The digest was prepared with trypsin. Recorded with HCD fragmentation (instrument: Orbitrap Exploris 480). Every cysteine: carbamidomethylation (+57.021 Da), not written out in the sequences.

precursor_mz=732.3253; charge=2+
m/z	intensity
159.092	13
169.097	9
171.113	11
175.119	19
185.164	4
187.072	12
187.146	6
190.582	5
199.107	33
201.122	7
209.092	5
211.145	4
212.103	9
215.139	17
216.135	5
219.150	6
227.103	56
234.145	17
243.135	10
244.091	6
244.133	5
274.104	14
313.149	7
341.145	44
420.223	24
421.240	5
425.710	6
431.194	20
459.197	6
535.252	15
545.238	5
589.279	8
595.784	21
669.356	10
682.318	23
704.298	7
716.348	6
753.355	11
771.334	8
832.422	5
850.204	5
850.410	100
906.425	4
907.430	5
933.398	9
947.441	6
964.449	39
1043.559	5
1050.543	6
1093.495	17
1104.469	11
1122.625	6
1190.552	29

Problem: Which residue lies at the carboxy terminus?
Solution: The residue is lysine (K).

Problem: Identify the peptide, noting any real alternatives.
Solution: SGEPENPAFDWSK [99%]

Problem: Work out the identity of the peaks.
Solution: y7 850.410 | internal EP 227.103 | internal PEN 341.145 | y8 964.449 | internal EP-CO 199.107 | y10 1190.552 | y3 420.223 | y5 682.318 | y10++ 595.784 | internal PAFD 431.194 | y2 234.145 | y9 1093.495 | y4 535.252 | b3 274.104 | imm W 159.092 | internal GE 187.072 | y6 753.355 | internal NP 212.103 | internal PA 169.097 | y8-NH3 947.441 | internal EN 244.091 | y7++ 425.710 | internal EP-H2O 209.092 | y2-H2O 216.135

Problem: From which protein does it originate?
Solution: Metallophosphoesterase (Rmet_0638, Q1LQQ2), residues 246 to 258.

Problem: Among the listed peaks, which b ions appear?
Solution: b3.